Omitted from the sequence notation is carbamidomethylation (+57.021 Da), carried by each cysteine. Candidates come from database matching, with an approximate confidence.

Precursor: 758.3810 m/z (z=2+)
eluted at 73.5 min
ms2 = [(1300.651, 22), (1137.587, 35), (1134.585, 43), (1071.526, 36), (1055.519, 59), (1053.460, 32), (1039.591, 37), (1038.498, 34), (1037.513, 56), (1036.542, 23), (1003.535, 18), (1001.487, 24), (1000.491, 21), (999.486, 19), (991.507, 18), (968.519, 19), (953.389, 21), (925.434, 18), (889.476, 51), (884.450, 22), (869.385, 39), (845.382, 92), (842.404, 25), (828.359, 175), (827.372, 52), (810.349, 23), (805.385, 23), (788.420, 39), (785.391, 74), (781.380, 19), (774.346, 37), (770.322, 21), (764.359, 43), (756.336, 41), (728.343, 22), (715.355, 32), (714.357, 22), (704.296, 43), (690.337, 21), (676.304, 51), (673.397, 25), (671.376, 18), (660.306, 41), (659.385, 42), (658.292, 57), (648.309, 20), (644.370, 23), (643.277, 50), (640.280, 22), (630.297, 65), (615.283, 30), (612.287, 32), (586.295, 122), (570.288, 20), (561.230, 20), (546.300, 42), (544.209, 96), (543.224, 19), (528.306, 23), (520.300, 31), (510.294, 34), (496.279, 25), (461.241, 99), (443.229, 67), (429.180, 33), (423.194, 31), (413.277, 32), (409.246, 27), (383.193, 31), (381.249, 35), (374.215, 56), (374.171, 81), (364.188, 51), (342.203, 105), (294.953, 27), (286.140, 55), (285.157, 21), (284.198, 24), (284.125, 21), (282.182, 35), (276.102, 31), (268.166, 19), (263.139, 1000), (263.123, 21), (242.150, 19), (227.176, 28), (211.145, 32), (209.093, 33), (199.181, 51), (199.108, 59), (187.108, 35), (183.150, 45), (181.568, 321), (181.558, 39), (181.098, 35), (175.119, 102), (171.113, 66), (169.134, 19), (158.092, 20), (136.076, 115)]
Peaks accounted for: [(263.14, "y2 +PF"), (364.19, "y3 +T"), (461.24, "y4 +P"), (671.38, "y6 +PL"), (276.10, "b2 +QM[Oxidation]"), (561.23, "b4 +K[Acetyl]D"), (660.31, "b5 +V"), (774.35, "b6 +N"), (845.38, "b7 +A"), (423.19, "b7 2+"), (1055.52, "b9 +PL"), (443.23, "y4-H2O"), (429.18, "b3-NH3"), (543.22, "b4-H2O"), (544.21, "b4-NH3"), (643.28, "b5-NH3"), (756.34, "b6-H2O"), (781.38, "b7-CH4SO"), (827.37, "b7-H2O"), (828.36, "b7-NH3"), (1037.51, "b9-H2O"), (1038.50, "b9-NH3"), (282.18, "internal-APL"), (285.16, "internal-VNA"), (409.25, "internal-PLPT")]
Top candidate: QM[Oxidation]K[Acetyl]DVNAPLPTPF (confidence 0.99)
Formula: C68H106N16O21S; Calculated mass: 1514.7439 Da; Precursor error: +2.3 ppm; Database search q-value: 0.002; From protein: 26S proteasome regulatory subunit RPN2 (RPN2, P32565); Residues: 922-934; Taxon: Saccharomyces cerevisiae; Observed mass: 1514.747 Da; Order not fixed by the main ion series: Q1-M2, K3-D4, P8-L9, P12-F13

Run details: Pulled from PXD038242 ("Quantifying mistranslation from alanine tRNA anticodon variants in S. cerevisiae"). The origin of the sample is Saccharomyces cerevisiae. Sample conditions: material: cells; medium: medium lacking leucine and uracil. The protease used was trypsin. Mass spectrometer Orbitrap Eclipse, fragmentation HCD.